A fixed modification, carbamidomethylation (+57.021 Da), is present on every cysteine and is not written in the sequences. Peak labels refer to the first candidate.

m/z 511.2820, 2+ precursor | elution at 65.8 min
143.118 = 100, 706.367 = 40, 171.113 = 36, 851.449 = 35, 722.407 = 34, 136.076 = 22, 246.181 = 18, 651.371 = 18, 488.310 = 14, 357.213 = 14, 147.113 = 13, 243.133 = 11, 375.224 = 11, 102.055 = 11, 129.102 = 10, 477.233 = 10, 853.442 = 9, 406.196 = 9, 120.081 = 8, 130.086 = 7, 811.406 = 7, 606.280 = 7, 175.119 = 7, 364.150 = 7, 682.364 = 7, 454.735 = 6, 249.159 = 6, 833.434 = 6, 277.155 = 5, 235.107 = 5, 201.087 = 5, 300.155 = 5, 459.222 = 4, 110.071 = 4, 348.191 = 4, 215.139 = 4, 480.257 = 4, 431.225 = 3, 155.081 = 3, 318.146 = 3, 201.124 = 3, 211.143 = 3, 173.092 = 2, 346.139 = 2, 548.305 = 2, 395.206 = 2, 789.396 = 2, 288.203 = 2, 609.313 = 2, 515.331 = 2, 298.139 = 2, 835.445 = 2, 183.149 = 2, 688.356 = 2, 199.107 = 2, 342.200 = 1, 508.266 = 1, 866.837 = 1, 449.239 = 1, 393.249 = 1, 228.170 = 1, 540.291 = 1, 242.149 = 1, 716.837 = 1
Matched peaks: imm E (102.055), y1-H2O+ (129.102), y1-NH3+ (130.086), imm Y (136.076), a2+ (143.118), y1+ (147.113), b2+ (171.113), internal-EA-CO (173.092), internal-EA (201.087), internal-LE-CO (215.139), y2-H2O+ (228.170), internal-AY (235.107), internal-LE (243.133), y2+ (246.181), internal-YL-CO (249.159), internal-YL (277.155), b3+ (300.155), internal-LEV (342.200), internal-EAY-H2O (346.139), internal-AYL (348.191), y3-H2O+ (357.213), internal-EAY (364.150), y3+ (375.224), internal-YLE (406.196), internal-LEAY (477.233), y4+ (488.310), y5+ (651.371), y6+ (722.407), y7-H2O+ (833.434), y7+ (851.449)
Peptide call: GLEAYLEVK
Estimated probability: 0.99
Molecular formula: C47H76N10O15
Monoisotopic mass: 1020.5492 Da
Precursor mass error: +0.3 ppm
Intensity explained: 74%
Backbone bonds with an ion: 7 of 8
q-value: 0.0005
Protein: Dynein heavy chain at 16F (Dhc16F, Q9VWZ3)
Protein positions: 1123-1131
Precursor neutral mass: 1020.549 Da
Order not shown by the fragments: G1-L2

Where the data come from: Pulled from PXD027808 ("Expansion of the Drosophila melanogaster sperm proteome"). Source organism: Drosophila melanogaster. Sample details: strain: w1118; material: sperm from seminal vesicles; time: 7 days old; medium: cornmeal medium. Cleaved with trypsin. Measurements were performed with Q Exactive as the instrument.